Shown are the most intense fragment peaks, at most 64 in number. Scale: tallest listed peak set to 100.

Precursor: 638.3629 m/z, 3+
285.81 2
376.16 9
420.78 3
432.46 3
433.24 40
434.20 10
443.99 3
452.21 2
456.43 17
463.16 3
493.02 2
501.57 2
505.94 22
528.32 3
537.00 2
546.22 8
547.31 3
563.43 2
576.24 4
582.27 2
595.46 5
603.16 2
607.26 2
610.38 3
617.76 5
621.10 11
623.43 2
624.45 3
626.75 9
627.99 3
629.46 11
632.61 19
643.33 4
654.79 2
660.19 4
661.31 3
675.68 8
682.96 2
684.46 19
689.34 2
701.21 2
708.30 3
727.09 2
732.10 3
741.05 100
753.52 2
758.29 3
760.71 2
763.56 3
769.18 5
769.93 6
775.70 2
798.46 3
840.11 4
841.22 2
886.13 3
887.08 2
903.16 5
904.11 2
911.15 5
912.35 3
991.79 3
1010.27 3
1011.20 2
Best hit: (tmt)-VDPDALAVDQNLGK(tmt), 0.99
Molecular formula: C78[13C]8H143N19[15N]2O27 | Theoretical neutral mass: 1912.0671 Da | Error: -0.1 ppm | Share of listed intensity explained: 61% | Bond coverage: 9 of 13 | Source protein: Microtubule-associated protein 1B (Map1b, P14873) | Peptide ends: one end was not made by the enzyme | Residues whose order the peaks leave open: V1-D2, P3-D4, L6-A7, D9-Q10
Fragment matches: y1 at 376.16, y2 at 433.24, y2 M+1 at 434.20, b2 at 443.99, b7 2+ at 456.43, b8 2+ at 505.94, y3 at 546.22, y3 M+1 at 547.31, y10 2+ at 629.46, y4 at 660.19, b11 2+ at 684.46, b5 at 727.09, b12 2+ at 741.05, y6 at 903.16, y6 M+1 at 904.11, b8 at 1010.27, b8 M+1 at 1011.20

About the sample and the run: The sample was obtained from Mus musculus. Protein digestion was performed with trypsin. Ions fragmented via CID. Low-resolution MS/MS; allow 0.5 m/z on fragment masses.